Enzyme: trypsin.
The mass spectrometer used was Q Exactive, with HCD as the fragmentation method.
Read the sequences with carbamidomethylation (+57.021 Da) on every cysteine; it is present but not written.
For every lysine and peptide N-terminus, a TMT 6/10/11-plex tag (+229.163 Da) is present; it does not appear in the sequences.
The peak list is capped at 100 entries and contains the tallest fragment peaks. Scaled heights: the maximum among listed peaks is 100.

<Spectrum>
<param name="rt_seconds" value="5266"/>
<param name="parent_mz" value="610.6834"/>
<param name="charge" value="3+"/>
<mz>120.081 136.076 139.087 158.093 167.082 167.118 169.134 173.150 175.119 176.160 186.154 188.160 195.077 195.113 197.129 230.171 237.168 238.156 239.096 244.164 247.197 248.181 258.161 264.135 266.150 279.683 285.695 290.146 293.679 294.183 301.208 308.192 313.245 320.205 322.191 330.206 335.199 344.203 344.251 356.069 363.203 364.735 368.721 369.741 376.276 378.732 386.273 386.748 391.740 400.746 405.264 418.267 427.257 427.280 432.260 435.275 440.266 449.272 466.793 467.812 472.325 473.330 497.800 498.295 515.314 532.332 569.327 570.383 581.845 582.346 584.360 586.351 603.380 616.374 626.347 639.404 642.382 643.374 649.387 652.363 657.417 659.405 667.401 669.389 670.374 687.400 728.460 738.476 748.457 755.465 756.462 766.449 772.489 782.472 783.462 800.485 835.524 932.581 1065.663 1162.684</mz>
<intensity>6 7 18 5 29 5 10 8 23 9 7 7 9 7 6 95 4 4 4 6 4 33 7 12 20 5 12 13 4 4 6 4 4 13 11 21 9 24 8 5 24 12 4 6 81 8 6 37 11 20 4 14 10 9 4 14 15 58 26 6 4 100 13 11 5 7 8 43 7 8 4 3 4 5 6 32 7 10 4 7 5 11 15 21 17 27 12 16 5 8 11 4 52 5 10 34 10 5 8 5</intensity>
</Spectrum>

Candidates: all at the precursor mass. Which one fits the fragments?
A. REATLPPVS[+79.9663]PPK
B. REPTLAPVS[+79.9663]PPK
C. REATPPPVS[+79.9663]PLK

(A)

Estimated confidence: firm, 99%
Explained peaks: y1 at 376.276 | y2 at 473.330 | y2^2 at 237.168 | y3 at 570.383 | y3^2 at 285.695 | b1 at 386.273 | b2 at 515.314 | b2^2 at 258.161 | b3 at 586.351 | b3^2 at 293.679 | b4 at 687.400 | b4^2 at 344.203 | b5 at 800.485 | b5^2 at 400.746 | b6^2 at 449.272 | b7^2 at 497.800 | y4-H3PO4 at 639.404 | y4-H3PO4^2 at 320.205 | y5-H3PO4 at 738.476 | y5-H3PO4^2 at 369.741 | y6-H3PO4 at 835.524 | y6-H3PO4^2 at 418.267 | y7-H3PO4 at 932.581 | y7-H3PO4^2 at 466.793 | b3-NH3 at 569.327 | b4-H2O at 669.389 | b4-NH3 at 670.374 | b4-H2O^2 at 335.199 | b5-H2O at 782.472 | b5-NH3 at 783.462 | b5-H2O^2 at 391.740 | b6-H2O^2 at 440.266 | b9-H3PO4 at 1162.684 | b9-H3PO4^2 at 581.845 | a4 at 659.405 | a5 at 772.489 | PP-CO internal at 167.118 | PV-CO internal at 169.134 | PP internal at 195.113 | PV internal at 197.129 | PPV internal at 294.183 | tag ion at 230.171 | b9-H3PO4^2 iso1 at 582.346